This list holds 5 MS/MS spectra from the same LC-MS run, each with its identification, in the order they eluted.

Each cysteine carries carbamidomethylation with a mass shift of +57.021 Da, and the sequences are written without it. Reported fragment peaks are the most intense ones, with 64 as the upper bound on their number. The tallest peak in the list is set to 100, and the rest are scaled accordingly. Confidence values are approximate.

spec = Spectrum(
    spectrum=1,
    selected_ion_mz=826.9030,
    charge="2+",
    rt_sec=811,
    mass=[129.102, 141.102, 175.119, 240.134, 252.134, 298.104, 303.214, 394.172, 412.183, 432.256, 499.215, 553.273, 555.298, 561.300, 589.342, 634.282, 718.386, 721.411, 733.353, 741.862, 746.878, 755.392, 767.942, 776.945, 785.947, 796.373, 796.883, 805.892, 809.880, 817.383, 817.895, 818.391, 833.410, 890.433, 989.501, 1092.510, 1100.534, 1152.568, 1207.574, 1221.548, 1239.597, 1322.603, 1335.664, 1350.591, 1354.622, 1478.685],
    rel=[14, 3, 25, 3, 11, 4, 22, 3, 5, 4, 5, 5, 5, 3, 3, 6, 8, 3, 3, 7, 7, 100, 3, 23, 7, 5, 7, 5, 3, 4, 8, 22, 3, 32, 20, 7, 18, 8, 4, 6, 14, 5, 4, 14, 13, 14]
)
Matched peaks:
- y8+, 890.43
- y1+, 175.12
- p-NH3++, 818.39
- y2+, 303.21
- y9+, 989.50
- y11+, 1239.60
- b12+, 1350.59
- b13+, 1478.69
- y12+, 1354.62
- y10+, 1152.57
- p-H2O++, 817.90
- y6+, 718.39
- y13++, 741.86
- y13-NH3++, 733.35
- y7+, 833.41
- y5+, 589.34
Plausible peptides: {"[Acetyl]-QKDSYVGDEAQSKR": "99%"}
PTMs: acetylation on the N-terminus; Monoisotopic mass: 1651.7802 Da; Error: +6.8 ppm; Observed mass: 1651.791 Da

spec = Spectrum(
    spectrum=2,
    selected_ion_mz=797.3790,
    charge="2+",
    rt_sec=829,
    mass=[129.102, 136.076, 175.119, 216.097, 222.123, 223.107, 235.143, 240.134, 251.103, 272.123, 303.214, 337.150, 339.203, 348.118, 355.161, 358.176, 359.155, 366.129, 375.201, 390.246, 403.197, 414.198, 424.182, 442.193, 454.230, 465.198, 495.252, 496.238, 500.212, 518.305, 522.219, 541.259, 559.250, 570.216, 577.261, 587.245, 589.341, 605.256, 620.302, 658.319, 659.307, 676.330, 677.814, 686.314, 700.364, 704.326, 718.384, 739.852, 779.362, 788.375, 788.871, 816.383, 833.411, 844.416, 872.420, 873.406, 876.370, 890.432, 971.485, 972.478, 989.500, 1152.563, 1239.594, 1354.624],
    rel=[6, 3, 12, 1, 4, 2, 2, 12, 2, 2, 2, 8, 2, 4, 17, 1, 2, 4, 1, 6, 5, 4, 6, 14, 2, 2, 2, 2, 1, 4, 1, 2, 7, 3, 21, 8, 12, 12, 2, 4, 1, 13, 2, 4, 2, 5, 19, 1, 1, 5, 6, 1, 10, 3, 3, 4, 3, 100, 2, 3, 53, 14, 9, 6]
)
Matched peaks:
- y8+, 890.43
- y9+, 989.50
- a5+, 577.26
- y6+, 718.38
- b3+, 355.16
- y10+, 1152.56
- b4+, 442.19
- a6+, 676.33
- y5+, 589.34
- b5+, 605.26
- b2+, 240.13
- y1+, 175.12
- y7+, 833.41
- y11+, 1239.59
- b3-H2O+, 337.15
- b5-H2O+, 587.25
- p-NH3++, 788.87
- y3+, 390.25
- y12+, 1354.62
- b4-H2O+, 424.18
- b6+, 704.33
- p-H2O++, 788.38
- y4+, 518.31
- int(DSY-H2O), 348.12
- y8-NH3+, 873.41
- int(DSY), 366.13
- b2-H2O+, 222.12
- b6-H2O+, 686.31
- a4+, 414.20
- b8+, 876.37
- y8-H2O+, 872.42
- y9-NH3+, 972.48
- imm Y, 136.08
- b2-NH3+, 223.11
- y11++, 620.30
- int(DSYV), 465.20
- y2+, 303.21
- y12++, 677.81
- int(SY), 251.10
- y9-H2O+, 971.49
- y9++, 495.25
- int(VGD), 272.12
- int(QS), 216.10
- y7-NH3+, 816.38
Plausible peptides: {"[Gln->pyro-Glu]-QKDSYVGDEAQSKR": "99%"}
PTMs: cyclisation to pyroglutamate on the N-terminus; Monoisotopic mass: 1592.7431 Da; Error: +0.2 ppm; Observed mass: 1592.743 Da

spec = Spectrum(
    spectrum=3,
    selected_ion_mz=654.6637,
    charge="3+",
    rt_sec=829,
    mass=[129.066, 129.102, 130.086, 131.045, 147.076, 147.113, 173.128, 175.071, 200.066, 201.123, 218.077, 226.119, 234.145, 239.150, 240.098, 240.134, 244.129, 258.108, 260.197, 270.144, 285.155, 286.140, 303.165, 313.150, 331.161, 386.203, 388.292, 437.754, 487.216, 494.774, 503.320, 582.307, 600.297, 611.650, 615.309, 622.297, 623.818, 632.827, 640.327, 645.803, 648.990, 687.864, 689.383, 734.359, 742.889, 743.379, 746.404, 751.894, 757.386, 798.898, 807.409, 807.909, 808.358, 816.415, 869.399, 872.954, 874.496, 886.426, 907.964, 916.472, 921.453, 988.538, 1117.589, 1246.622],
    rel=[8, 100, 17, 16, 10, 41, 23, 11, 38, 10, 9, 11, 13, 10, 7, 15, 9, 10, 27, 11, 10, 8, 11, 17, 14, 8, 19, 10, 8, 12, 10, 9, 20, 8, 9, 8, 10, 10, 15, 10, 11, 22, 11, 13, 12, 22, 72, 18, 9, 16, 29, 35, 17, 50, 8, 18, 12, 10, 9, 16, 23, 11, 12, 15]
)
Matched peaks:
- y1-H2O+, 129.10
- y7+, 746.40
- y14++, 816.42
- y1+, 147.11
- b2-H2O+, 200.07
- y14-NH3++, 807.91
- y14-H2O++, 807.41
- y2+, 260.20
- int(SI-CO), 173.13
- y13-NH3++, 743.38
- y12++, 687.86
- y3+, 388.29
- y13++, 751.89
- y15++, 872.95
- b3-H2O+, 313.15
- y1-NH3+, 130.09
- b1+, 131.05
- y16++, 916.47
- y11+, 1246.62
- b3+, 331.16
- y13-H2O++, 742.89
- y8+, 874.50
- y9++, 494.77
- y10+, 1117.59
- p-NH3+++, 648.99
- y9+, 988.54
- a3+, 303.17
- y6+, 689.38
- int(SI), 201.12
- int(EQ), 258.11
- y8++, 437.75
- y4+, 503.32
- y11++, 623.82
- b2+, 218.08
- int(DK), 244.13
- y15+++, 582.31
- y11-NH3++, 615.31
- y16-NH3++, 907.96
- int(EQK), 386.20
- int(EQ-H2O), 240.10
Plausible peptides: {"[Carbamyl]-SSIEQKEENKGGEDKLK": "99%"}
PTMs: carbamylation on the N-terminus; Monoisotopic mass: 1960.9702 Da; Error: -0.5 ppm; Protein match: 14-3-3 protein epsilon (YWHAE, P62258); Observed mass: 1960.969 Da

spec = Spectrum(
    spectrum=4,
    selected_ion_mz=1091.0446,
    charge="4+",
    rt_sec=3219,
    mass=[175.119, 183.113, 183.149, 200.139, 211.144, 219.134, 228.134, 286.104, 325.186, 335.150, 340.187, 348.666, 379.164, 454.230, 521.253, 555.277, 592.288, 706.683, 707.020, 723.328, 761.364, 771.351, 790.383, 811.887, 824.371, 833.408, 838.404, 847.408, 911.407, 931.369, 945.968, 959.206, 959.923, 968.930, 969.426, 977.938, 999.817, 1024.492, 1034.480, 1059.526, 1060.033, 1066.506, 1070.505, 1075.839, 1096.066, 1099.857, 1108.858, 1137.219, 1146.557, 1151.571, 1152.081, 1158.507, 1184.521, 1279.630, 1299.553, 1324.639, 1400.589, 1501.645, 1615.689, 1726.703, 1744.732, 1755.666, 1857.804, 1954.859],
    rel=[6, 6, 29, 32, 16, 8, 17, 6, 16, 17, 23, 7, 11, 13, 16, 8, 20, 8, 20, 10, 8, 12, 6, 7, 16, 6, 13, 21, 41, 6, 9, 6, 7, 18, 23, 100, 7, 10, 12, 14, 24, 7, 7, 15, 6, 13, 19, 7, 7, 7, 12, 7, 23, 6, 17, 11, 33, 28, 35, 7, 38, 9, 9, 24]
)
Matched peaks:
- y17++, 977.94
- y8+, 911.41
- y15+, 1744.73
- y14+, 1615.69
- y12+, 1400.59
- int(NL-CO), 200.14
- int(LP-CO), 183.15
- y13+, 1501.65
- y17+, 1954.86
- int(PIE), 340.19
- y17-NH3++, 969.43
- y10+, 1184.52
- y5+, 592.29
- y17-H2O++, 968.93
- y11+, 1299.55
- int(NL), 228.13
- y2+, 335.15
- int(LP), 211.14
- y4+, 521.25
- int(NLP), 325.19
- y7+, 824.37
- int(PIEN), 454.23
- y18++, 1034.48
- y9+, 1024.49
- y6+, 723.33
- y16+, 1857.80
- int(PIENT), 555.28
- y1+, 175.12
Plausible peptides: {"ATPM[Oxidation]LKTLSDATTKFVSENKNLPIENTTDCLSTMASVCR": "90%"}
PTMs: oxidation on M4; Monoisotopic mass: 4360.1059 Da; Error: +9.9 ppm; Protein match: CYFIP-related Rac1 interactor B (CYRIB, Q9NUQ9); Observed mass: 4360.149 Da

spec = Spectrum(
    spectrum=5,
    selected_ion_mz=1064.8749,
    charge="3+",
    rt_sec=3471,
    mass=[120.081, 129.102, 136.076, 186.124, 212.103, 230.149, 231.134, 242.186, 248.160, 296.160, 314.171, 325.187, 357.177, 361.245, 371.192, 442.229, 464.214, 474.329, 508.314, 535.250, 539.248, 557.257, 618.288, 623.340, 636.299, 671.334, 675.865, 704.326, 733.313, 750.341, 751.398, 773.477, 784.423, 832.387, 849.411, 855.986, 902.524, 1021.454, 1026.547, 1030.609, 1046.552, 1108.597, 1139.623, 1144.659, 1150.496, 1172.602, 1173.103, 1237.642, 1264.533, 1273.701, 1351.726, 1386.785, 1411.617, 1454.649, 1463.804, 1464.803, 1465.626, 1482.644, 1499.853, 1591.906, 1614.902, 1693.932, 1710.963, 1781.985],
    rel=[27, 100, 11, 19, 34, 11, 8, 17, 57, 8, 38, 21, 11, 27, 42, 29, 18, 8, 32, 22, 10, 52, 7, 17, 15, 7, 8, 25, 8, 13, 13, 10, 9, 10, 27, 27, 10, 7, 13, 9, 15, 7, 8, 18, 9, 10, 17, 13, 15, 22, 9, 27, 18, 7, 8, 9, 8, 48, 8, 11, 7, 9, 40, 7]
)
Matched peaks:
- y2+, 248.16
- b15+, 1482.64
- y15+, 1710.96
- int(PN), 212.10
- y15++, 855.99
- imm F, 120.08
- b8+, 849.41
- y3+, 361.25
- y12+, 1386.79
- b5+, 535.25
- y11+, 1273.70
- int(PNI), 325.19
- int(GK), 186.12
- b4+, 464.21
- b14+, 1411.62
- y10+, 1144.66
- int(LK), 242.19
- y22++ M+1, 1173.10
- b13+, 1264.53
- b6+, 636.30
- b7+, 750.34
- imm Y, 136.08
- y2-H2O+, 230.15
- int(LEN), 357.18
- b8-NH3+, 832.39
- y22++, 1172.60
- y8+, 902.52
- y7+, 773.48
- y15-NH3+, 1693.93
- y9+, 1030.61
- b11+, 1150.50
- b15-NH3+, 1465.63
- b7-NH3+, 733.31
- y2-NH3+, 231.13
- y4+, 474.33
- y13+, 1499.85
- a15+, 1454.65
- y16+, 1781.99
- b6-H2O+, 618.29
- b10+, 1021.45
Plausible peptides: {"YGKDATNVGDEGGFAPNILENKEGLELLKT": "99%"}
PTMs: none; Monoisotopic mass: 3191.5986 Da; Error: +1.3 ppm; Protein match: Alpha-enolase (ENO1, P06733); Observed mass: 3191.603 Da

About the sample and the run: The biological material was derived from Homo sapiens. Sample conditions: clinical group: histologically normal; time: adult; material: natural killer cells; extract: basic reversed-phase peptide fractionation; method: basic reversed-phase fractionation, LTQ Orbitrap Elite; fraction: 04. Spectra were acquired by HCD fragmentation.